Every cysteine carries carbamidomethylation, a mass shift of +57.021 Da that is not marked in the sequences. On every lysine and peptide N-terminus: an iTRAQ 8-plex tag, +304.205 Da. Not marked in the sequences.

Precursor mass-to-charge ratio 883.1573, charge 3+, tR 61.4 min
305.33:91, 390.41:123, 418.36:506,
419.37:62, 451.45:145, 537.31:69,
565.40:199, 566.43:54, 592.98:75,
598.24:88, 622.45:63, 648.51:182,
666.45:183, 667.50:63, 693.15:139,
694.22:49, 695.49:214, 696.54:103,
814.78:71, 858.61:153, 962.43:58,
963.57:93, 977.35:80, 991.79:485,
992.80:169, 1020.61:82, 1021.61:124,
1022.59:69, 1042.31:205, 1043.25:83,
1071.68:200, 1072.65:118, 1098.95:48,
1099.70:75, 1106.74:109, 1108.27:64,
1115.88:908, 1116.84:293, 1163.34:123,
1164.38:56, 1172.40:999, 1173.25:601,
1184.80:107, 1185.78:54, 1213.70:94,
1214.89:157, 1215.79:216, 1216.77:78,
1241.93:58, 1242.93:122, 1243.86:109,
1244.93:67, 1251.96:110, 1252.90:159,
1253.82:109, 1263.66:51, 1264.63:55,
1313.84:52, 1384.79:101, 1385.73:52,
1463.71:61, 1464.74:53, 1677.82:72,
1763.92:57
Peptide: IFTPEELEAEIGRYPFK
Probability: 99%
Modifications: only the fixed ones | Chemical formula: C110[13C]14H191N27[15N]2O34 | Calculated mass: 2646.4519 Da | Error: -0.7 ppm | Share of listed intensity explained: 52% | Bond coverage: 11 of 16
Annotated peaks: 451.45 y1; 695.49 y3; 858.61 y4; 1071.68 y6; 1184.80 y7; 592.98 y7++; 1313.84 y8; 1384.79 y9; 693.15 y9++; 991.79 y14++; 1042.31 y15++; 1115.88 y16++; 418.36 b1; 565.40 b2; 666.45 b3; 1021.61 b6; 1263.66 b8; 1463.71 b10; 977.35 b14++; 390.41 a1; 648.51 b3-H2O or y8-H2O++; 1106.74 y16-H2O++ or a7; 419.37 b1 M+1; 566.43 b2 M+1; 667.50 b3 M+1; 696.54 y3 M+1; 1022.59 b6 M+1; 1072.65 y6 M+1; 1185.78 y7 M+1; 1385.73 y9 M+1; 1464.74 b10 M+1

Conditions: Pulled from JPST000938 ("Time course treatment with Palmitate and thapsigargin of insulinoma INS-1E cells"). The sample analysed here came from Rattus rattus. Recorded for this sample: material: INS-1E insulinoma cells; strain: INS-1E. Protease: trypsin. Recorded with CID fragmentation (instrument: LTQ Orbitrap Velos). Fragments were measured at unit resolution, so match them within 0.5 m/z.